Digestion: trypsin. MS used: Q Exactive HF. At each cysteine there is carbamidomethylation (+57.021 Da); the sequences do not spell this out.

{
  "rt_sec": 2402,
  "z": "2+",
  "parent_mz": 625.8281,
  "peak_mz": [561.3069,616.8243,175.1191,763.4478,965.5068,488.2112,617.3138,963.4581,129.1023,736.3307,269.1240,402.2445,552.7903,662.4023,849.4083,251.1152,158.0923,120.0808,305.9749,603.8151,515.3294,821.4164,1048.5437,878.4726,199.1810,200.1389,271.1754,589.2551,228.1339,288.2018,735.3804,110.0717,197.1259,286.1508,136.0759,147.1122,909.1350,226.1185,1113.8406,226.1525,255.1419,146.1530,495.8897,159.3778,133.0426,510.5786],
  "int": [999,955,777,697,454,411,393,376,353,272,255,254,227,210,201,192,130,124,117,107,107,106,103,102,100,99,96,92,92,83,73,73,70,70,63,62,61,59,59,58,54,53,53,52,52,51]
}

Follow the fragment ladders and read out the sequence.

Converting the precursor at m/z 625.8281 (2+) to neutral mass gives 1249.642 Da.

y ladder, read from the C-terminal end, beginning with water plus a proton (19.018):
y1 175.1191: +156.1013 = R
y2 288.2018: +113.0827 = L/I
y3 402.2445: +114.0427 = N
y4 515.3294: +113.0849 = L/I
y5 662.4023: +147.0729 = F
y6 763.4478: +101.0455 = T
y7 878.4726: +115.0248 = D
y8 965.5068: +87.0342 = S
Remainder from the last y ion to MH+: 285.14 = a gap that may be E + R, or V + W (this step gives no order)

b series (read from the N-terminus; start 1.007, a proton):
b2 286.1508: +285.1435 = a gap that may be E + R, or V + W (this step gives no order)
b4 488.2112: +202.0604 = a gap that may be A + M, or D + S (this step gives no order)
b5 589.2551: +101.0439 = T
b6 736.3307: +147.0756 = F
b7 849.4083: +113.0776 = L/I
b8 963.4581: +114.0498 = N
Subtracting water and the last b ion from MH+: 269.18 = a gap that may be L/I + R (this step gives no order)

What the steps support is <285.1435>SDTFLNLR; they leave the rest open. L is written for L/I.

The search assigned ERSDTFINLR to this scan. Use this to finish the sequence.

285.1435 = ER (calculated 285.144)
Calculated mass 1249.641 Da; observed 1249.642 Da.

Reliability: 99%
Marked peaks: Imm-F 120.0808; y1-NH3 158.0923; y1 175.1191; int(IN-CO) 200.1389; int(IN) 228.1339; b2-NH3 269.1240; y2-NH3 271.1754; b2 286.1508; y2 288.2018; y3 402.2445; b4 488.2112; y4 515.3294; y9-NH3 2+ 552.7903; y9 2+ 561.3069; b5 589.2551; parent-H2O 2+ 616.8243; parent-NH3 2+ 617.3138; y5 662.4023; b6 736.3307; y6 763.4478; a7 821.4164; b7 849.4083; y7 878.4726; b8 963.4581; y8 965.5068